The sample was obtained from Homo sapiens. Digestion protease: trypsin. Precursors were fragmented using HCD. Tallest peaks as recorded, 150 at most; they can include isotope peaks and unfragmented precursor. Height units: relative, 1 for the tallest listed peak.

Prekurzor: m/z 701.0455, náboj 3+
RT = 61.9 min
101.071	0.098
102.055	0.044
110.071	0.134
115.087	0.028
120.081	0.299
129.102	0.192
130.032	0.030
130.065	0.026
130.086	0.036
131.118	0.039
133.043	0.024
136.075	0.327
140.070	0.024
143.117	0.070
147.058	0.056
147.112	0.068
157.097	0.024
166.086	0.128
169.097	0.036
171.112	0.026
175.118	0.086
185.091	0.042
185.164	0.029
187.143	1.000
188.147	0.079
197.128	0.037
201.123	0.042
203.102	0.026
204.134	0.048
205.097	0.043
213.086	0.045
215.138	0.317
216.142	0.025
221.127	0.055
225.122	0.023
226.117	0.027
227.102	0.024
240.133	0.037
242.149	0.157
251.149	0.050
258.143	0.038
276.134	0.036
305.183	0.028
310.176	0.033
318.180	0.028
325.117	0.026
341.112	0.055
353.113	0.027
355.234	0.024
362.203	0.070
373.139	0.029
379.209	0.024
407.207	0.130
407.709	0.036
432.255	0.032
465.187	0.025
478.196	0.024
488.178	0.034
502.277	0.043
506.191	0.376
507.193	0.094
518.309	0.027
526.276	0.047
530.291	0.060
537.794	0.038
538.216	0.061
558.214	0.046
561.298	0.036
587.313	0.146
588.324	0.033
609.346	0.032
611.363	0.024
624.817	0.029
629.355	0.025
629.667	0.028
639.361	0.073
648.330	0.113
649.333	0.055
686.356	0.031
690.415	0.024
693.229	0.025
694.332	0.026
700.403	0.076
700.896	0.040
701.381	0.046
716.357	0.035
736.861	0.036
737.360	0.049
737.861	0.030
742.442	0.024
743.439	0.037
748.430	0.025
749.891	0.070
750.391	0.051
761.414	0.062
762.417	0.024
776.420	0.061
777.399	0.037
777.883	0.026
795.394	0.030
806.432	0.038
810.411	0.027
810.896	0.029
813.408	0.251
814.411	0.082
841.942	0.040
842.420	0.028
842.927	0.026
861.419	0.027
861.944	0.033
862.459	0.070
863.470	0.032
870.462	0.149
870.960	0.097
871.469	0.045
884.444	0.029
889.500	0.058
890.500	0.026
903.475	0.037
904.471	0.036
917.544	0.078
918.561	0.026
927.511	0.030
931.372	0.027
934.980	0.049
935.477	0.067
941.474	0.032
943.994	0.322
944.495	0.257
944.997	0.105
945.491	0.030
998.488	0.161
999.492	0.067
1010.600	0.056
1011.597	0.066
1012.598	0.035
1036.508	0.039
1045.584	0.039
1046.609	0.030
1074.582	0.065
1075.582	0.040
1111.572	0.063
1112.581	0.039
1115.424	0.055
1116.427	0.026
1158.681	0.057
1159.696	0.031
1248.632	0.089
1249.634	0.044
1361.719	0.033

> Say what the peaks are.
147.112 y1; 204.134 y2; 305.183 y3; 530.291 y6; 587.313 y7; 716.357 y8; 813.408 y9; 407.207 y9^2; 884.444 y10; 941.474 y11; 998.488 y12; 1111.572 y13; 1248.632 y14; 624.817 y14^2; 1361.719 y15; 749.891 y16^2; 806.432 y17^2; 841.942 y18^2; 943.994 y20^2; 629.667 y20^3; 215.138 b2; 362.203 b3; 609.346 b12^2; 870.462 b18^2; 129.102 y1-H2O; 130.086 y1-NH3; 795.394 y9-H2O; 861.944 y19-NH3^2; 934.980 y20-H2O^2; 935.477 y20-NH3^2; 197.128 b2-H2O; 187.143 a2; 143.117 LG-CO internal; 169.097 AP internal; 171.112 LG internal; 205.097 FG internal; 226.117 GAP internal; 227.102 PE internal; 242.149 GAL internal; 251.149 LH internal; 276.134 FGA internal; 318.180 LFG internal; 379.209 GALH internal; 102.055 E immonium; 110.071 H immonium; 120.081 F immonium; 188.147 a2 isotope; 216.142 b2 isotope; 407.709 y9^2 isotope; 750.391 y16^2 isotope; 814.411 y9 isotope; 870.960 b18^2 isotope; 871.469 b18^2 2nd isotope; 944.495 y20^2 isotope; 944.997 y20^2 2nd isotope; 945.491 y20^2 3rd isotope; 999.492 y12 isotope; 1112.581 y13 isotope; 1249.634 y14 isotope

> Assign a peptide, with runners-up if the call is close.
TLFGALHLHLGGAPEGPAGTGK
Estimated probability: 99%